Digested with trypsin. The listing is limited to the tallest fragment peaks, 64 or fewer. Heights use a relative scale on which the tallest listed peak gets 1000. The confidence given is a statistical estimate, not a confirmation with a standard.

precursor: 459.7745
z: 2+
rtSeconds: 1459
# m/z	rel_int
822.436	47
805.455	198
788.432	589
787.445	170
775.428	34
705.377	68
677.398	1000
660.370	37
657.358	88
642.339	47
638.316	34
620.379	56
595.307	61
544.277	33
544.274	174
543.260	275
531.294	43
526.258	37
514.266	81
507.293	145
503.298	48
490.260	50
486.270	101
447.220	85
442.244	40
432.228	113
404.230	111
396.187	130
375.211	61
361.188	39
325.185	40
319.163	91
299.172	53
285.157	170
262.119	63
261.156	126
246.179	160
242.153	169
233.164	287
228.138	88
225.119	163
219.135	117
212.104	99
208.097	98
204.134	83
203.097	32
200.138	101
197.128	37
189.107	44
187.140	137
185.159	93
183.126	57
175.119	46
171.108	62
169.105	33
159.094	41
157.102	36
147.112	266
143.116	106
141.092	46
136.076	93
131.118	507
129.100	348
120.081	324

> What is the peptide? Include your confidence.
LQGLNFVK 99%

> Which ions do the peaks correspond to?
677.398 [y6]; 788.432 [y7-NH3]; 120.081 [immonium F]; 147.112 [y1]; 805.455 [y7]; 285.157 [internal GLN]; 242.153 [b2]; 225.119 [b2-NH3]; 246.179 [y2]; 507.293 [y4]; 620.379 [y5]; 299.172 [b3]; 490.260 [y4-NH3]; 361.188 [internal NFV]; 660.370 [y6-NH3]

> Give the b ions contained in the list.
b2 and b3.

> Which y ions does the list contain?
y1, y2, y4, y5, y6 and y7.